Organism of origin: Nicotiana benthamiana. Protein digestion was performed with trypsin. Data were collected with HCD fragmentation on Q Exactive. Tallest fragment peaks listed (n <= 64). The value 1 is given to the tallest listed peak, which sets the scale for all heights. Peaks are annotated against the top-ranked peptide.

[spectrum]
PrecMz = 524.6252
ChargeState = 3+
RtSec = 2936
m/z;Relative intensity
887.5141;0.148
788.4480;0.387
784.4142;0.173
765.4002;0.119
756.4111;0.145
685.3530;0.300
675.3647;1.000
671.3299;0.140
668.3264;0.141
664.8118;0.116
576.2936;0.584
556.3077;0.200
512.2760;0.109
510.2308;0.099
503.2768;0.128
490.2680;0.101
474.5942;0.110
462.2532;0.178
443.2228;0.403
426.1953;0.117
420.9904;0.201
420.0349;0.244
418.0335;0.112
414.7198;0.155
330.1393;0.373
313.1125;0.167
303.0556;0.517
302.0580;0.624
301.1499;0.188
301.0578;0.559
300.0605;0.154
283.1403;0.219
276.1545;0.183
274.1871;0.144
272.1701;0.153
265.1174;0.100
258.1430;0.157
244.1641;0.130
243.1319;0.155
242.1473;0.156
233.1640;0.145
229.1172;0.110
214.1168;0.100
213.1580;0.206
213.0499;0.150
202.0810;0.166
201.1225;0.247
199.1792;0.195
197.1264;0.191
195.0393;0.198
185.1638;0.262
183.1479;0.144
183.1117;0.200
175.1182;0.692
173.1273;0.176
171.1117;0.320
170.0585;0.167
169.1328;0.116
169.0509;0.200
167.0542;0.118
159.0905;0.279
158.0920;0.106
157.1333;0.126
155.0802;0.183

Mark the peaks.
202.0810: b2
258.1430: y2-H2O
276.1545: y2
283.1403: int VNS-H2O
301.1499: int VNS
313.1125: b3-NH3
330.1393: b3
426.1953: b4-NH3
443.2228: b4
462.2532: y4
556.3077: b5
576.2936: y5
668.3264: b6-NH3
675.3647: y6
685.3530: b6
784.4142: b7
788.4480: y7
887.5141: y8

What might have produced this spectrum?
1) SNQLIEVLVNSVEK (high)